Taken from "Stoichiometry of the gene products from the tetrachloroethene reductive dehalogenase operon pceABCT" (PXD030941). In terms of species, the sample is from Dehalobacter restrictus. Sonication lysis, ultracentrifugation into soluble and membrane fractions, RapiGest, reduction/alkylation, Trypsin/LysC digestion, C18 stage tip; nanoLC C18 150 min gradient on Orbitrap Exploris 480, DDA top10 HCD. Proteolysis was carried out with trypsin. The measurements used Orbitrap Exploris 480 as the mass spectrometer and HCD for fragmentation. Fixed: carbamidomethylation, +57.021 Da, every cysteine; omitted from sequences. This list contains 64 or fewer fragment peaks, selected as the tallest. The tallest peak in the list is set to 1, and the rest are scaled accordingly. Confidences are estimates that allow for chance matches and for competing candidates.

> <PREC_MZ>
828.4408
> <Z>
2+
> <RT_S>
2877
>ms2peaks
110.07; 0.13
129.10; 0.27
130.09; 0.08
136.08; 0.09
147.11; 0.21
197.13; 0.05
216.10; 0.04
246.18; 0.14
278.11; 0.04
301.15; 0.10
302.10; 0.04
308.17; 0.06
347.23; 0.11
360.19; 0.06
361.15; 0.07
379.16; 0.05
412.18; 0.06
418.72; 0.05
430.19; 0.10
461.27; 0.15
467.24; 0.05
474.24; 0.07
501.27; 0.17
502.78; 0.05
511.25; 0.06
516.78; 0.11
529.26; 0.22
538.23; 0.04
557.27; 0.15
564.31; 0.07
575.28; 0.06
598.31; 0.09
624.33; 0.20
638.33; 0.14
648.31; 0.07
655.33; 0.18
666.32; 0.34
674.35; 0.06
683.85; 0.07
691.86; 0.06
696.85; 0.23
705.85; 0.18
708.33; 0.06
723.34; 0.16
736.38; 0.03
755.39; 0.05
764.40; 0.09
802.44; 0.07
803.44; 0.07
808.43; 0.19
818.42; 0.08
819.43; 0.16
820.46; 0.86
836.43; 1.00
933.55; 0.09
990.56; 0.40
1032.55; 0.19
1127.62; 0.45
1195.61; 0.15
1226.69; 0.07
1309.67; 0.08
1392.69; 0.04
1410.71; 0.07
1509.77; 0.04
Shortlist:
- KGDEVHGIPVYNTVK (confidence 99%)
Calculated mass: 1654.8679 Da; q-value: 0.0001; Measured neutral mass: 1654.867 Da; Order taken from the database: G2-D3
Ion assignments: y1 147.11 | y2 246.18 | y3 347.23 | y4 461.27 | y5 624.33 | y7 820.46 | y8 933.55 | y9 990.56 | y10 1127.62 | y10^2 564.31 | y11 1226.69 | y14^2 764.40 | b3 301.15 | b4 430.19 | b5 529.26 | b6 666.32 | b7 723.34 | b8 836.43 | b8^2 418.72 | b9^2 467.24 | b10 1032.55 | b10^2 516.78 | b11 1195.61 | b11^2 598.31 | b12^2 655.33 | b13 1410.71 | b13^2 705.85 | b14 1509.77 | b14^2 755.39 | y1-H2O 129.10 | y1-NH3 130.09 | y7-H2O 802.44 | y7-NH3 803.44 | b4-H2O 412.18 | b5-H2O 511.25 | b6-H2O 648.31 | b8-H2O 818.42 | b13-H2O 1392.69 | b13-H2O^2 696.85 | a5 501.27 | a6 638.33 | a8 808.43 | precursor-H2O^2 819.43 | PV internal 197.13 | NT internal 216.10 | YN internal 278.11 | GDE internal 302.10 | HGI internal 308.17 | PVY internal 360.19 | YNT-H2O internal 361.15 | YNT internal 379.16 | PVYN internal 474.24 | PVYNT internal 575.28 | PVYNTV internal 674.35 | H immonium 110.07 | Y immonium 136.08